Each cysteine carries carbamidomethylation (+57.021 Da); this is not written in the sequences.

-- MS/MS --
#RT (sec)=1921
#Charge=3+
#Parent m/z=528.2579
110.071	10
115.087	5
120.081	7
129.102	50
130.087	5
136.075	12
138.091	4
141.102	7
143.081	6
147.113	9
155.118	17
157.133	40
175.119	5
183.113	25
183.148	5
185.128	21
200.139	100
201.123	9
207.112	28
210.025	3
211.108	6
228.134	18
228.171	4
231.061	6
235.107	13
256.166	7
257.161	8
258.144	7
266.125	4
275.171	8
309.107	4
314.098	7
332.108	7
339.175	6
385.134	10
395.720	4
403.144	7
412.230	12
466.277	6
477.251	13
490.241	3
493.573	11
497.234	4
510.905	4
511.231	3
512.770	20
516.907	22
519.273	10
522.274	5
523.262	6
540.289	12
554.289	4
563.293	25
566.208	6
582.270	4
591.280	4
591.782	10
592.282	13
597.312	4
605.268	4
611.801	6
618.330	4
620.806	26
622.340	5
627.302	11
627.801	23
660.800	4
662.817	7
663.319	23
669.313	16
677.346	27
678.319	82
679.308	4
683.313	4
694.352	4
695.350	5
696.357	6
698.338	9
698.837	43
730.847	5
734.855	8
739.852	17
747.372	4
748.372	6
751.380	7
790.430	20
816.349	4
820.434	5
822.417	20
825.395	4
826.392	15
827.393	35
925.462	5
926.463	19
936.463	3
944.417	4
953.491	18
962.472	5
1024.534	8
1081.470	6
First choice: NLDDTAYLHQHQK
How sure: confident, 99%
Alternatives: n/a
Modifications: none; Elemental formula: C68H103N21O23; Monoisotopic mass: 1581.7536 Da; Mass error: -1.1 ppm
Labelled peaks: 110.071 is Imm-H | 129.102 is y1-H2O | 130.087 is y1-NH3 | 136.075 is Imm-Y | 138.091 is y2^2 | 147.113 is y1 | 200.139 is a2 | 207.112 is int(AY-CO) | 211.108 is b2-NH3 | 228.134 is b2 | 231.061 is int(DD) | 235.107 is int(AY) | 257.161 is y2-H2O | 258.144 is y2-NH3 | 266.125 is int(HQ) | 275.171 is y2 | 314.098 is int(DDT-H2O) | 332.108 is int(DDT) | 339.175 is y5^2 | 395.720 is y6^2 | 403.144 is int(DDTA) | 412.230 is y3 | 477.251 is y7^2 | 490.241 is y12^3 | 512.770 is y8^2 | 522.274 is y4-H2O | 523.262 is y4-NH3 | 540.289 is y4 | 554.289 is y9-H2O^2 | 563.293 is y9^2 | 611.801 is y10-H2O^2 | 620.806 is y10^2 | 669.313 is y11-H2O^2 | 677.346 is y5 | 678.319 is y11^2 | 734.855 is y12^2 | 790.430 is y6 | 936.463 is y7-NH3 | 953.491 is y7 | 1024.534 is y8

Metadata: The sample analysed here came from Homo sapiens. Experimental condition: strain: HEK293T; material: cells; genotype: FLAG-KAP1 overexpression. The digesting enzyme was trypsin. Fragmentation by HCD; spectra measured on Q Exactive.